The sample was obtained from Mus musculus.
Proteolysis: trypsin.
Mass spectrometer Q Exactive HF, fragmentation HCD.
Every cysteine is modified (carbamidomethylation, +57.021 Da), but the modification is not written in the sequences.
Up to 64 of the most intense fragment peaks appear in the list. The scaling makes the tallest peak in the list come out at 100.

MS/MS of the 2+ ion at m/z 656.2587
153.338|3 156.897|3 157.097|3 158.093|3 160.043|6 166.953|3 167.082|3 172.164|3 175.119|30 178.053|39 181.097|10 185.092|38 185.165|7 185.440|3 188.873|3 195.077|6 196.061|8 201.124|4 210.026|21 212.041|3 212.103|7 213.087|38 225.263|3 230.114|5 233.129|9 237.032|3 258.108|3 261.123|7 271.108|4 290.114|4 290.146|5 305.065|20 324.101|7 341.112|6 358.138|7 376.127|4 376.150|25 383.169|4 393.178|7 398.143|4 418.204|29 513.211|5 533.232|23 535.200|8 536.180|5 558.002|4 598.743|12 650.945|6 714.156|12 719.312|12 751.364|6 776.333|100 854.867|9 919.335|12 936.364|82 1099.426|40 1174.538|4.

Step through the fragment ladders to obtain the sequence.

Precursor neutral mass is 1310.503 Da (m/z 656.2587, charge state 2+).

y series | from C-terminus | start H2O + H+ (19.018):
y1 175.119: +156.101 = R
y2 290.146: +115.027 = D
y3 418.204: +128.058 = Q
y4 533.232: +115.028 = D
y5 719.312: +186.080 = W
y6 776.333: +57.021 = G
y7 936.364: +160.031 = C(+57.02)
y8 1099.426: +163.062 = Y
How far from the last y ion to MH+? 212.08 = a gap consistent with D + P

The b-ion series, read from the N-terminus, with a start of 1.007 (one proton):
b2 213.087: +212.080 = a gap consistent with D + P
b3 376.150: +163.063 = Y
b4 536.180: +160.030 = C(+57.02)

These steps get as far as [212.080]YCGWDQDR, leaving the gaps open.

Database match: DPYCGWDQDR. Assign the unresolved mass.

DP weighs 212.080, for the gap of 212.080.
Peptide mass: 1310.499 Da (calculated).

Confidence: confident
Peak identities: y1-NH3 at 158.093, y1 at 175.119, a2 at 185.092, b2-H2O at 195.077, b2 at 213.087, PY-CO internal at 233.129, PY internal at 261.123, y2 at 290.146, YC internal at 324.101, b3-H2O at 358.138, b3 at 376.150, y3 at 418.204, y4 at 533.232, b4 at 536.180, y9^2 at 598.743, y5 at 719.312, y6 at 776.333, y7-NH3 at 919.335, y7 at 936.364, y8 at 1099.426